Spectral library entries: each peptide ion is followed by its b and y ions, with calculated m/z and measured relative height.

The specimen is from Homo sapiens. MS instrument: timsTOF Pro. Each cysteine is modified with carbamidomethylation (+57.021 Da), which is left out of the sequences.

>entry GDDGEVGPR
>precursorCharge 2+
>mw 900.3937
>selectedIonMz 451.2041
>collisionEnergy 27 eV
329.193[970] (y3)
428.262[899] (y4)
557.304[585] (y5)
614.326[999] (y6)
729.353[706] (y7)
//

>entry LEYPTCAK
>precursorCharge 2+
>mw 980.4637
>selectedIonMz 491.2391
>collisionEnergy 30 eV
378.181[999] (y3)
479.228[605] (y4)
576.281[387] (y5)
604.298[751] (b5)
739.344[635] (y6)
868.387[357] (y7)
//

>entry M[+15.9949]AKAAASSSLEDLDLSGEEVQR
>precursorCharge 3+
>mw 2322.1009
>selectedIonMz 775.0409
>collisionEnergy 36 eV
402.246[651] (y3)
660.331[387] (y5)
717.353[999] (y6)
734.350[991] (b8)
804.385[93] (y7)
917.469[635] (y8)
1053.021[565] (y20²⁺)
//

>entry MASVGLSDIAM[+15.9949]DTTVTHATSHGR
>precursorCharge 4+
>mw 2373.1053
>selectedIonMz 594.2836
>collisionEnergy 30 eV
369.199[166] (y3)
389.185[344] (b4)
446.207[303] (b5)
456.231[699] (y4)
483.249[999] (y9²⁺)
533.773[366] (y10²⁺)
557.279[296] (y5)
559.291[307] (b6)
584.297[459] (y11²⁺)
628.316[474] (y6)
641.810[252] (y12²⁺)
715.328[755] (y13²⁺)
750.847[351] (y14²⁺)
761.350[462] (b8)
765.375[696] (y7)
864.902[381] (y16²⁺)
866.423[729] (y8)
908.418[485] (y17²⁺)
909.424[292] (b18²⁺)
965.491[211] (y9)
993.471[233] (y19²⁺)
1066.539[240] (y10)
1282.613[174] (y12)
1500.686[492] (y14)
//

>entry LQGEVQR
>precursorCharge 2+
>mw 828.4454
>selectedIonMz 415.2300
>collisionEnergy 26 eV
303.178[470] (y2)
402.246[442] (y3)
428.214[410] (b4)
588.310[999] (y5)
716.369[540] (y6)
//

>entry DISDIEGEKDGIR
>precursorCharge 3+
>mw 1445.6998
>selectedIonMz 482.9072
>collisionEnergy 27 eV
316.150[460] (b3)
345.224[439] (y3)
387.709[546] (y7²⁺)
460.251[970] (y4)
508.772[769] (y9²⁺)
566.286[668] (y10²⁺)
588.346[999] (y5)
609.802[848] (y11²⁺)
717.389[525] (y6)
774.410[769] (y7)
903.453[776] (y8)
1016.537[374] (y9)
//

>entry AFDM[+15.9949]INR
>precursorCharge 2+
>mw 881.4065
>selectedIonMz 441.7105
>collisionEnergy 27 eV
289.162[380] (y2)
334.140[451] (b3)
402.246[458] (y3)
481.175[522] (b4)
549.281[632] (y4)
664.308[999] (y5)
811.377[580] (y6)
//

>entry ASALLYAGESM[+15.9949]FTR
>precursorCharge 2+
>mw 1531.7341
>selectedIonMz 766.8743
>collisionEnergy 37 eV
343.198[999] (b4)
456.282[564] (b5)
690.382[546] (b7)
786.345[452] (y6)
843.367[517] (y7)
876.446[329] (b9)
914.404[482] (y8)
1077.467[482] (y9)
//